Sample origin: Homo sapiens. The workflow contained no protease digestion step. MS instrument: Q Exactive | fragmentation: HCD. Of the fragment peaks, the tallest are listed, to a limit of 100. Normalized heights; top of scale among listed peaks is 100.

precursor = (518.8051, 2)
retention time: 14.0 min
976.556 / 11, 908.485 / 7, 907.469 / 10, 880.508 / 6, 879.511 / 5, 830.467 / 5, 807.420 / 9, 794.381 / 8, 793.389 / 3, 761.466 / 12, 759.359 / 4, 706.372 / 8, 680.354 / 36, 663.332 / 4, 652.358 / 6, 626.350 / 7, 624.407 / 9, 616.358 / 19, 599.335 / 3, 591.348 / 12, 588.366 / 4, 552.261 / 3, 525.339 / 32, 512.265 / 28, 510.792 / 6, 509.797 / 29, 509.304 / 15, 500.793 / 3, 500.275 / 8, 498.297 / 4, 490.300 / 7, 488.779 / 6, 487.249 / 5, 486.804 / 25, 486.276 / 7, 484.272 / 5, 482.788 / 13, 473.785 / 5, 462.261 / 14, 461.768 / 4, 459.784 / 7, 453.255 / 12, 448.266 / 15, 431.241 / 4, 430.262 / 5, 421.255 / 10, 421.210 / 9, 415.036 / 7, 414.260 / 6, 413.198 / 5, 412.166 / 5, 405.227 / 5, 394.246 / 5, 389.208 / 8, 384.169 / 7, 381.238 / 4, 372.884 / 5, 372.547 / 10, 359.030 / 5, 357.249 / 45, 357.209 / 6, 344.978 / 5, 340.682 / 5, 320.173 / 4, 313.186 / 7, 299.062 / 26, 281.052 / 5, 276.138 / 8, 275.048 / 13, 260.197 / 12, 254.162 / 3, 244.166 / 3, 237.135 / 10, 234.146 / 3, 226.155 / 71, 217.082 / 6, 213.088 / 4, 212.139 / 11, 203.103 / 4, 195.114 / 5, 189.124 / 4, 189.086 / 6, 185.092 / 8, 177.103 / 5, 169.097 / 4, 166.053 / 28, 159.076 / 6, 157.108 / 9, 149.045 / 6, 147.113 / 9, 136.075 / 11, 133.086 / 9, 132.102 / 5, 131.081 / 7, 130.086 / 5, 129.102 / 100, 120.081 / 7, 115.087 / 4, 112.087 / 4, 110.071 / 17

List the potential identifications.
KM[Oxidation]HVPAPKL (0.90)

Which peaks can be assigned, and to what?
ion	m/z
imm H	110.071
y1	132.102
b2-CH4SO	212.139
y2	260.197
b2	276.138
b6 2+	340.682
y3	357.249
y7 2+	381.238
internal M[Oxidation]HV	384.169
b7 2+	389.208
internal PAPK	394.246
internal HVPA	405.227
b3	413.198
b4-CH4SO	448.266
b8 2+	453.255
a4	484.272
parent-CH4SO 2+	486.804
parent-H2O 2+	509.797
b4	512.265
y5	525.339
b6-CH4SO	616.358
y6	624.407
a6	652.358
b6-NH3	663.332
b6	680.354
y7	761.466